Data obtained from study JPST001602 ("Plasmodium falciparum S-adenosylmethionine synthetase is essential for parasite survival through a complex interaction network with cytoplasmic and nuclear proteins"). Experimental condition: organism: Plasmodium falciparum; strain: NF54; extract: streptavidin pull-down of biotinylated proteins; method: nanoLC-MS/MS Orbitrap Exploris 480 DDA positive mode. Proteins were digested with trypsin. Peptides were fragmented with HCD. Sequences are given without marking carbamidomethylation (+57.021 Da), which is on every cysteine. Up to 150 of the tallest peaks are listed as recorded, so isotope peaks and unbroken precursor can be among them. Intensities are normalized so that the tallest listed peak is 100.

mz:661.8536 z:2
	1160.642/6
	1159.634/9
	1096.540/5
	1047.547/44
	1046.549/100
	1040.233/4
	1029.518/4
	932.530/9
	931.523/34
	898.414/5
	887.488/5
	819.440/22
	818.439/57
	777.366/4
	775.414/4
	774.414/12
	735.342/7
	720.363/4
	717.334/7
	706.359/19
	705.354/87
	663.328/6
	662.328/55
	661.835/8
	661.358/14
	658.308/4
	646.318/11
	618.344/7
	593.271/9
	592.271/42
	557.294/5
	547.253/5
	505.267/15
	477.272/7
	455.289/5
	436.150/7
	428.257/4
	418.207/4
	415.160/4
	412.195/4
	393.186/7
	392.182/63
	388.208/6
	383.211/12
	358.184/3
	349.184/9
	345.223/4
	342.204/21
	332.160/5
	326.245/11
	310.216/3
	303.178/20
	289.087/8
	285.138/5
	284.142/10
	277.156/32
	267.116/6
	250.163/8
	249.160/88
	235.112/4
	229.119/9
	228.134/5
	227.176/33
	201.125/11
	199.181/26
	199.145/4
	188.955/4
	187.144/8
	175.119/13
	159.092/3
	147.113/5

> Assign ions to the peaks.
y1 (175.119), y3 (349.184), y5 (592.271), y6 (705.354), y7 (818.439), y8 (931.523), y9 (1046.549), y10 (1159.634), b2 (277.156), b3 (392.182), b4 (505.267), y3-NH3 (332.160), y9-NH3 (1029.518), a2 (249.160), a4 (477.272), int(LL-CO) (199.181), int(LD-CO) (201.125), int(LL) (227.176), int(IN) (228.134), int(LD) (229.119), int(LDL) (342.204), int(LDLL) (455.289), a2 isotope (250.163), b3 isotope (393.186), y5 isotope (593.271), y6 isotope (706.359), y7 isotope (819.440), y8 isotope (932.530), y9 isotope (1047.547), y10 isotope (1160.642)

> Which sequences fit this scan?
YLDLLINESSR
Reliability: 99%

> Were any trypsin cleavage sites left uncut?
It has none.

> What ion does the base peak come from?
m/z 1046.549 corresponds to y9, i.e. the last 9 residues (DLLINESSR), charge 1+.

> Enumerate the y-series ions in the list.
y1, y3, y5, y6, y7, y8, y9 and y10.